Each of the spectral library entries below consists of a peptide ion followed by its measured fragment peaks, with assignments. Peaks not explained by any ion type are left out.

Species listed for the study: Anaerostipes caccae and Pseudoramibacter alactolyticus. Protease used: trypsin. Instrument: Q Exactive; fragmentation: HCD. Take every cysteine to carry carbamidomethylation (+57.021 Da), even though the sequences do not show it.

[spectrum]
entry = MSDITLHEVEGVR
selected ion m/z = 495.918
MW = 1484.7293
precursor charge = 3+
# mz  Intensity  Ion
104.053  94  immonium M
110.072  100  immonium H
175.119  46  y1
413.214  33  y7++
460.250  29  y4
520.284  21  y9++
559.321  30  y5
677.849  29  y12++
688.361  33  y6
825.414  63  y7
1039.545  24  y9
Est. probability: 99%

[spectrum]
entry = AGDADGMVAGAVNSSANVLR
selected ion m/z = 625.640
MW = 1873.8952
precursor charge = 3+
# mz  Intensity  Ion
129.066  10  b2
175.119  16  y1
200.103  5  internal-AGA
214.119  9  internal-VN
228.133  8  internal-VAG
244.093  29  b3
271.176  8  y2-NH3
287.136  6  a4
288.203  8  y2
299.172  8  internal-VAGA
304.096  7  internal-DGM
315.131  6  b4
387.273  5  y3
501.315  25  y4
572.353  39  y5
618.223  11  b7
659.383  49  y6
699.285  7  b8-H2O
717.289  16  b8
746.416  62  y7
827.342  6  b10-H2O
842.457  14  y8-H2O
843.432  25  y8-NH3
845.342  18  b10
860.460  100  y8
898.370  7  b11-H2O
916.386  19  b11
942.496  14  y9-NH3
959.528  21  y9
1070.562  6  y11-NH3
1087.581  15  y11
1141.604  9  y12-NH3
1158.623  7  y12
Est. probability: 99%

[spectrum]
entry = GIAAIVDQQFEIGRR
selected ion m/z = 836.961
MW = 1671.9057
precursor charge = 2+
# mz  Intensity  Ion
143.118  13  a2
171.113  17  b2
175.119  33  y1
185.128  7  internal-IA
242.150  38  b3
285.192  9  a4
313.187  47  b4
371.214  9  y3-NH3
398.275  8  a5
426.270  17  b5
501.325  12  y4
508.275  8  y8-H2O++
508.769  14  y8-NH3++
517.280  100  y8++
640.364  7  b7
751.905  10  y13++
888.469  10  y7-NH3
1016.526  12  y8-NH3
1033.561  17  y8
1131.558  29  y9-NH3
1148.575  13  y9
1230.617  34  y10-NH3
1247.654  15  y10
1343.704  11  y11-NH3
1498.797  10  b14
Est. probability: 99%